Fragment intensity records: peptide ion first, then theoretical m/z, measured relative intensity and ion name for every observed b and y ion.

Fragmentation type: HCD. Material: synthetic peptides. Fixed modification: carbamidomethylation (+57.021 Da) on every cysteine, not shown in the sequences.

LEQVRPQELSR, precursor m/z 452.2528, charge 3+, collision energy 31
175.1190 23 y1
188.1212 1 y3^2
243.1339 17 b2
262.1510 2 y2
365.1981 4 y6^2
371.1925 7 b3
375.2350 5 y3
426.2403 1 b7^2
443.2487 16 y7^2
490.7616 1 b8^2
492.7829 20 y8^2
504.2776 1 y4
547.3036 1 b9^2
556.8122 100 y9^2
621.3335 50 y10^2
626.3621 1 b5
632.3362 2 y5
729.3890 9 y6
851.4734 1 b7
980.5160 1 b8

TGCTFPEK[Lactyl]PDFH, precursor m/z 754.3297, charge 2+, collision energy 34
156.0768 48 y1
159.0764 15 b2
303.1452 39 y2
319.1071 6 b3
418.1721 7 y3
471.2218 14 y7^2
515.2249 100 y4
544.7560 1 y8^2
545.7473 3 b9^2
603.2608 2 b10^2
715.3409 29 y5
844.3835 6 y6
941.4363 92 y7
993.4346 2 b8
1088.5048 14 y8
1189.5524 7 y9
1205.5143 7 b10
1406.6045 1 y11

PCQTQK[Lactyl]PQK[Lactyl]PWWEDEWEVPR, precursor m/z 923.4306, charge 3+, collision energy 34
175.1190 19 y1
272.1717 33 y2
371.2401 15 y3
500.2827 6 y4
686.3621 14 y5
764.8464 8 y11^2
864.9045 4 y12^2
930.4316 24 y7
977.4601 5 y14^2
1059.4741 38 y8
1245.5535 39 y9
1431.6328 14 y10
1528.6855 100 y11

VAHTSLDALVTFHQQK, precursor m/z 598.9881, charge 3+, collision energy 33
147.1128 53 y1
171.1128 27 b2
308.1717 26 b3
344.1823 10 y5^2
362.6848 10 b7^2
394.7061 18 y6^2
403.2299 13 y3
409.2194 14 b4
444.2403 13 y7^2
540.2889 43 y4
687.3573 30 y5
724.3624 24 b7
744.3963 9 y13^2
788.4050 100 y6
795.3995 84 b8
887.4734 44 y7
908.4836 32 b9

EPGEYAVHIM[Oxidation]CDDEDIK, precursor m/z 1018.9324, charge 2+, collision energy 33
147.1128 64 y1
227.1026 29 b2
260.1969 73 y2
375.2238 100 y3

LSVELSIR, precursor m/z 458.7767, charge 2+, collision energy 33
175.1190 17 y1
201.1234 22 b2
288.2030 25 y2
300.1918 4 b3
429.2344 3 b4
716.4301 100 y6

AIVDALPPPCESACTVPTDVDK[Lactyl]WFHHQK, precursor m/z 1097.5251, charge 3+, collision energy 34
147.1128 15 y1
185.1284 66 b2
275.1714 15 y2
284.1969 14 b3
399.2238 58 b4
412.2303 69 y3
470.2609 100 b5
549.2892 45 y4
583.3450 11 b6
696.3576 27 y5
882.4370 19 y6
1082.5530 37 y7
1197.5800 21 y8
1296.6484 24 y9
1306.0889 8 y21^2
1411.6753 19 y10
1440.1726 16 b25^2
1609.7758 97 y12
1708.8442 10 y13